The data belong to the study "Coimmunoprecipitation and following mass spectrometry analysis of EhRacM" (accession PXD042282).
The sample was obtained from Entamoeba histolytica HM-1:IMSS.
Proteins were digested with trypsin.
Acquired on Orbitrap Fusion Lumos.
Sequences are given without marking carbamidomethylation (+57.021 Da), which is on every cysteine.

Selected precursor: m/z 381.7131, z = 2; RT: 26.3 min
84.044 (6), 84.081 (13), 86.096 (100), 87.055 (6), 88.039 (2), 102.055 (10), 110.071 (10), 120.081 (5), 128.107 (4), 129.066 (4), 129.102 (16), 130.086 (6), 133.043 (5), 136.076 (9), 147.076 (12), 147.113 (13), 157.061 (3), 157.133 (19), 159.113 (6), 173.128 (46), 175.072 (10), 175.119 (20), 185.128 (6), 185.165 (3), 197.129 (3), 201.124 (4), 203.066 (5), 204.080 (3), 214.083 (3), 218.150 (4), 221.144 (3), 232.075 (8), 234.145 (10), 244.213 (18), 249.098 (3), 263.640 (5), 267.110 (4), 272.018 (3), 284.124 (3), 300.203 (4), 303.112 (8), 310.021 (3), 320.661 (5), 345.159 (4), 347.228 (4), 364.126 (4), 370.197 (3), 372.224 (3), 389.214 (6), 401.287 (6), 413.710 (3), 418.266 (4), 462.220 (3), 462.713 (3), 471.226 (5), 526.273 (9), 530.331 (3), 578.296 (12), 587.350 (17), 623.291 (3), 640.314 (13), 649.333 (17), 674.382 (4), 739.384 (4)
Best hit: LACAISK (very high)
Modifications: only the fixed ones
Elemental formula: C32H59N9O10S
Calculated monoisotopic mass: 761.4106 Da
Share of listed intensity explained: 43%
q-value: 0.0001
Protein: RNA recognition motif domain containing protein (EHI_017030, C4MAK5)
Protein positions: 222-228
Protein's organism: Entamoeba histolytica
What each peak is:
84.08 → immonium K-NH3
86.10 → immonium L/I
129.10 → y1-H2O
130.09 → y1-NH3
133.04 → immonium C(cam)
147.11 → y1
157.13 → a2
185.13 → b2
201.12 → y4-NH3²⁺
234.15 → y2
303.11 → int ACA
345.16 → b3
347.23 → y3
418.27 → y4
578.30 → y5
649.33 → y6
Likely interfering peptide: SIDSVNHVDR, charge 3, m/z 381.19; its peaks: y1 175.12, y3 389.21, y4 526.27, y5 640.31, y6 739.38